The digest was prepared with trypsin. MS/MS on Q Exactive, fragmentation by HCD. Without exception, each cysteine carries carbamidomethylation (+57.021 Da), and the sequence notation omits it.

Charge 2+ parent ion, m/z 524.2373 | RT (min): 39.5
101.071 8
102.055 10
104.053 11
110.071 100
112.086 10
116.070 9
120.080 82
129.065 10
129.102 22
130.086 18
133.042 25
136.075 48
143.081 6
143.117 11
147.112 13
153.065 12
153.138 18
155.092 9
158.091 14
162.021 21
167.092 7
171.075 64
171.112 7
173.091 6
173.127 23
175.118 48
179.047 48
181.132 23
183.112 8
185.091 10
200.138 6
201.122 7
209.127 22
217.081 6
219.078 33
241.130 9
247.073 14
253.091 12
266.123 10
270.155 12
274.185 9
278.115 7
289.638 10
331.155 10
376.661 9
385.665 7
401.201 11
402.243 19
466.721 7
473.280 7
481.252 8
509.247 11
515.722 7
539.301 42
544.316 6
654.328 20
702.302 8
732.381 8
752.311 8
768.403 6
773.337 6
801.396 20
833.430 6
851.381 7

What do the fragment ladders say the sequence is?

For the precursor at m/z 524.2373 in charge state 2+, the neutral mass is 1046.460 Da.

y series, read from the C-terminus, starting from water plus a proton (19.018):
y1 175.118: +156.100 = R
y2 274.185: +99.067 = V
y3 402.243: +128.058 = Q
y4 539.301: +137.058 = H
y5 654.328: +115.027 = D
y6 801.396: +147.068 = F
Whole peptide (MH+) minus the last y ion: 246.07 = a gap that could be D + M

Together the steps give [246.07]FDHQVR, with each open stretch written as its mass.

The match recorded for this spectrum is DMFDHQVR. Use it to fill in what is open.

246.07 = DM (calculated 246.067)
The peptide's calculated mass is 1046.460 Da.

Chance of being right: 0.99
Peaks accounted for:
175.118	y1
274.185	y2
402.243	y3
539.301	y4
270.155	y4^2
654.328	y5
801.396	y6
401.201	y6^2
466.721	y7^2
247.073	b2
158.091	y1-NH3
219.078	a2
515.722	prec-NH3^2
253.091	internal DH
266.123	internal HQ
101.071	immonium Q
104.053	immonium M
110.071	immonium H
112.086	immonium R-NH3
120.080	immonium F